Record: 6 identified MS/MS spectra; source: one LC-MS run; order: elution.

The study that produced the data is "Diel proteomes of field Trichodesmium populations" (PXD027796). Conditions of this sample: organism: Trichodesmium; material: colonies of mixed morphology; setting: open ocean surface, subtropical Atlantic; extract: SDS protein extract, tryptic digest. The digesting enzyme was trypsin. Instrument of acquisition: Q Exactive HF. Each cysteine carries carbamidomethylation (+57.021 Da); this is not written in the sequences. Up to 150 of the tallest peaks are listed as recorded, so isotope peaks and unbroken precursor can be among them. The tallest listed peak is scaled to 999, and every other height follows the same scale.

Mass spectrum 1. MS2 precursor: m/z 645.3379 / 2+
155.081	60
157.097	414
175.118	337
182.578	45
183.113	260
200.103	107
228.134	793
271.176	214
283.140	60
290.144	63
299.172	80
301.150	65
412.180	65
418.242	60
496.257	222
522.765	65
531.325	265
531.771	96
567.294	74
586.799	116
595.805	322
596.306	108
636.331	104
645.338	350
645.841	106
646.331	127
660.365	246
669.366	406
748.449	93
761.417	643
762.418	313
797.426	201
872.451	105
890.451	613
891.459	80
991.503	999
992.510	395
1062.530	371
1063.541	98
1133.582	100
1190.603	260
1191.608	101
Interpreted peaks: y1 +R 175.118 | y2 +D 290.144 | y3 +K 418.242 | y4 +L 531.325 | y5 +E 660.365 | y6 +T 761.417 | y7 +E 890.451 | y8 +T 991.503 | y8²⁺ 496.257 | y9 +A 1062.530 | y9²⁺ 531.771 | y10 +A 1133.582 | y10²⁺ 567.294 | y11 +G 1190.603 | y11²⁺ 595.805 | b2 +VG 157.097 | b3 +A 228.134 | b4 +A 299.172 | y9-H2O²⁺ 522.765 | y11-H2O²⁺ 586.799 | a4 271.176 | p-H2O²⁺ 636.331 | p²⁺ 645.338 | int GAA 200.103 | int GAAT 301.150 | y11²⁺ isotope 596.306 | p²⁺ isotope 645.841 | y6 isotope 762.418 | y7 isotope 891.459 | y8 isotope 992.510 | y9 isotope 1063.541 | y11 isotope 1191.608
Candidate: VGAATETELKDR - 0.99
Bonds covered: 11 of 11 | Measured neutral mass: 1288.661 Da

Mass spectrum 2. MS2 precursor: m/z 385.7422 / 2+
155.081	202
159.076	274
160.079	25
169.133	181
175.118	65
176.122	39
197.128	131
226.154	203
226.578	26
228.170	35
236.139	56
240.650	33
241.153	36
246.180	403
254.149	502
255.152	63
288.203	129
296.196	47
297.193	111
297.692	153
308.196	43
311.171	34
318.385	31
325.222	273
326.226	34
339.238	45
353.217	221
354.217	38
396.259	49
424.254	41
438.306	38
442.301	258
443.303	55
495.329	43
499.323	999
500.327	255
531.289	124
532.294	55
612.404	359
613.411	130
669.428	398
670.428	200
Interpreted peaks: y2 +VK 246.180 | y4 +PV 442.301 | y5 +G 499.323 | y6 +I 612.404 | y7 +G 669.428 | b2 +TG 159.076 | y2-H2O 228.170 | b3-H2O 254.149 | b4-H2O 311.171 | int GP 155.081 | int PV-CO 169.133 | int PV 197.128 | int PVV 296.196 | int GPVV 353.217 | b2 isotope 160.079 | b3-H2O isotope 255.152 | int GPVV isotope 354.217 | y4 isotope 443.303 | y5 isotope 500.327 | y6 isotope 613.411 | y7 isotope 670.428
Candidate: TGIGPVVK - 0.99
Bonds covered: 5 of 7 | Measured neutral mass: 769.470 Da

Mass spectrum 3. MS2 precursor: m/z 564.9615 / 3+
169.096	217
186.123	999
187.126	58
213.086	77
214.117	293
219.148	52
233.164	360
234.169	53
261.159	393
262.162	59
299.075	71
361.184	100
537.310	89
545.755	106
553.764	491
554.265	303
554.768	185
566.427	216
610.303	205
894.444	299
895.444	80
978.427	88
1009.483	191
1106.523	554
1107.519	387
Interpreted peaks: y4 537.310 | y8 894.444 | y9 +D 1009.483 | y10 +P 1106.523 | y10²⁺ 553.764 | y11²⁺ +L 610.303 | b2 +NV 214.117 | b3 +F 361.184 | a2 186.123 | int PD 213.086 | int FL-CO 233.164 | int FL 261.159 | a2 isotope 187.126 | int FL-CO isotope 234.169 | int FL isotope 262.162 | y10²⁺ isotope 554.265 | y10²⁺ 2nd isotope 554.768 | y8 isotope 895.444 | y10 isotope 1107.519
Candidate: NVFLLPDGNGEFSRK - 0.99
Bonds covered: 7 of 14 | Measured neutral mass: 1691.863 Da

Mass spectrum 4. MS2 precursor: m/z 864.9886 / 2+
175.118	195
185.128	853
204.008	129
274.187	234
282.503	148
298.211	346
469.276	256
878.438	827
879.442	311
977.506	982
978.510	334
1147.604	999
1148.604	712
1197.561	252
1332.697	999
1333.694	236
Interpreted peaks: y1 +R 175.118 | y2 +V 274.187 | y8 878.438 | y9 +V 977.506 | y11 +GI 1147.604 | y13 +NA 1332.697 | b2 +IA 185.128 | b3 +L 298.211 | y8 isotope 879.442 | y9 isotope 978.510 | y11 isotope 1148.604 | y13 isotope 1333.694
Candidate: IALVNAGIVGMTVSEVR - 0.99
Bonds covered: 8 of 16 | Measured neutral mass: 1727.963 Da

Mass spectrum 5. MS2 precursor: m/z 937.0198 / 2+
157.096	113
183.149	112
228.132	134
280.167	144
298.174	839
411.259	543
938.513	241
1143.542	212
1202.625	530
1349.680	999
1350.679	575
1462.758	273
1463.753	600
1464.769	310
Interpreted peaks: y9 1202.625 | y10 +F 1349.680 | y11 +L 1462.758 | b3 +SPI 298.174 | b4 +I 411.259 | b3-H2O 280.167 | a2 157.096 | y10 isotope 1350.679
Candidate: SPIILFTYYNPILYR - 0.90
Bonds covered: 4 of 14 | Measured neutral mass: 1872.025 Da

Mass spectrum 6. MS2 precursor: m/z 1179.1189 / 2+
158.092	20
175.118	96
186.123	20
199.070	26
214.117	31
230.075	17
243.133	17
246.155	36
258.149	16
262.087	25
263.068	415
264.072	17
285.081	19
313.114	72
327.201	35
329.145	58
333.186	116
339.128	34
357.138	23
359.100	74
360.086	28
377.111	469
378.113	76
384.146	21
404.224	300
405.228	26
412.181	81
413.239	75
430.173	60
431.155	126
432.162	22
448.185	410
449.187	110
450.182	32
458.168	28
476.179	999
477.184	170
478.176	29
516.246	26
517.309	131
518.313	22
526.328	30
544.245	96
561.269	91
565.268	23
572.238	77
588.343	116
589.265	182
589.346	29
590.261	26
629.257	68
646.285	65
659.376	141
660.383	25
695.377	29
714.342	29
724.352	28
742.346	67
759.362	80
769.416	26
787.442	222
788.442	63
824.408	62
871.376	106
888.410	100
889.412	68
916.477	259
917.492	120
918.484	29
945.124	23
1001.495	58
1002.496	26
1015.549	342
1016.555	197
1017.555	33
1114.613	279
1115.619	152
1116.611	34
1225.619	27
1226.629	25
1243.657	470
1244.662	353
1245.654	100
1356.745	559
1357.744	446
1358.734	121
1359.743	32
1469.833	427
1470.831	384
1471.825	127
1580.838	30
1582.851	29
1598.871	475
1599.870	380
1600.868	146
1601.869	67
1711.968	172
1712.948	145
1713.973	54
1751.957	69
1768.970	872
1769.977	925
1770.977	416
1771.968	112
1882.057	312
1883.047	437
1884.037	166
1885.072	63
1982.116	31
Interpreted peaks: y1 +R 175.118 | y2 +A 246.155 | y3 +S 333.186 | y4 +A 404.224 | y5 +I 517.309 | y6 +A 588.343 | y7 +A 659.376 | y8 +Q 787.442 | y9 +E 916.477 | y10 +V 1015.549 | y11 +V 1114.613 | y12 +E 1243.657 | y13 +I 1356.745 | y14 +I 1469.833 | y15 +E 1598.871 | y16 +L 1711.968 | y17 +G 1768.970 | y18 +I 1882.057 | b2 +M[Oxidation]D 263.068 | b3 +N 377.111 | b4 +V 476.179 | b5 +I 589.265 | b6 +G 646.285 | b7 +L 759.362 | b8 +E 888.410 | b9 +I 1001.495 | y1-NH3 158.092 | y17-NH3 1751.957 | b2-CH4SO 199.070 | b3-CH4SO 313.114 | b3-H2O 359.100 | b3-NH3 360.086 | b4-CH4SO 412.181 | b4-H2O 458.168 | b5-NH3 572.238 | b6-NH3 629.257 | b7-NH3 742.346 | b8-CH4SO 824.408 | b8-NH3 871.376 | b11-H2O 1225.619 | a4 448.185 | a5 561.269 | int NV-CO 186.123 | int NV 214.117 | int DN 230.075 | int LE 243.133 | int NVI 327.201 | int DNV 329.145 | int IGLE 413.239 | b2 isotope 264.072 | b3 isotope 378.113 | y4 isotope 405.228 | a4 isotope 449.187 | b4 isotope 477.184 | y5 isotope 518.313 | y6 isotope 589.346 | y7 isotope 660.383 | y8 isotope 788.442 | b8 isotope 889.412 | b9 isotope 1002.496 | y10 isotope 1016.555 | y10 2nd isotope 1017.555 | y11 isotope 1115.619 | b11-H2O isotope 1226.629 | y12 isotope 1244.662 | y13 isotope 1357.744 | y14 isotope 1470.831 | y14 2nd isotope 1471.825 | y15 isotope 1599.870 | y15 2nd isotope 1600.868 | y15 3rd isotope 1601.869 | y17 isotope 1769.977 | y17 2nd isotope 1770.977 | y17 3rd isotope 1771.968 | y18 isotope 1883.047 | y18 2nd isotope 1884.037
Candidate: M[Oxidation]DNVIGLEIIEVVEQAAIASAR - 0.99
Bonds covered: 20 of 21 | Measured neutral mass: 2356.223 Da